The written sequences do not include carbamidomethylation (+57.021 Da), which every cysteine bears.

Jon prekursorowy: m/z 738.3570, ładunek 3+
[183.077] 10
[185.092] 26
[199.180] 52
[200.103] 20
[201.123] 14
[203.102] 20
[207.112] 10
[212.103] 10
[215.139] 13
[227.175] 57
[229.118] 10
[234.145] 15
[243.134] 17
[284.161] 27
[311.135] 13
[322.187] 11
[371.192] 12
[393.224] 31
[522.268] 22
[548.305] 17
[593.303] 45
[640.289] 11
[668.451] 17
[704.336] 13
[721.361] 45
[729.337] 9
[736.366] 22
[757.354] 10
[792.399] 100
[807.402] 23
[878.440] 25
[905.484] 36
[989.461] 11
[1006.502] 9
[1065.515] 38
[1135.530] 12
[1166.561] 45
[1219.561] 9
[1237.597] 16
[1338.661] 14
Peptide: TTVEASSAQTATCLAQAEAFR
Chance of being right: 0.99
Competing matches: nothing close
Molecular formula: C91H149N27O35S; Calculated monoisotopic mass: 2212.0430 Da; Error: +2.8 ppm; Share of listed intensity explained: 58%; Backbone bonds with an ion: 11 of 20; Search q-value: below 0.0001; Taxon: Leishmania mexicana; Neutral mass: 2212.049 Da
Labelled peaks:
[183.077] 10 "none"
[185.092] 26 "b2-H2O"
[199.180] 52 "none"
[200.103] 20 "internal AQ"
[201.123] 14 "internal TV"
[203.102] 20 "b2"
[207.112] 10 "none"
[212.103] 10 "none"
[215.139] 13 "none"
[227.175] 57 "none"
[229.118] 10 "internal VE"
[234.145] 15 "none"
[243.134] 17 "none"
[284.161] 27 "b3-H2O"
[311.135] 13 "none"
[322.187] 11 "y2"
[371.192] 12 "none"
[393.224] 31 "y3"
[522.268] 22 "y4"
[548.305] 17 "none"
[593.303] 45 "y5"
[640.289] 11 "none"
[668.451] 17 "none"
[704.336] 13 "y6-NH3"
[721.361] 45 "y6"
[729.337] 9 "b8-H2O"
[736.366] 22 "none"
[757.354] 10 "none"
[792.399] 100 "y7"
[807.402] 23 "none"
[878.440] 25 "none"
[905.484] 36 "y8"
[989.461] 11 "none"
[1006.502] 9 "none"
[1065.515] 38 "y9"
[1135.530] 12 "none"
[1166.561] 45 "y10"
[1219.561] 9 "none"
[1237.597] 16 "y11"
[1338.661] 14 "none"
Likely co-fragmented peptide: LLLEQAAGMSNISK, 2+, precursor 737.90. Ions: 227.18 = b2, 234.15 = y2, 548.31 = y5, 736.37 = y7, 807.40 = y8, 878.44 = y9, 1006.50 = y10

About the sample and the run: Derived from Leishmania mexicana MHOM/GT/2001/U1103. Digestion was done with trypsin. Acquired on Q Exactive with HCD.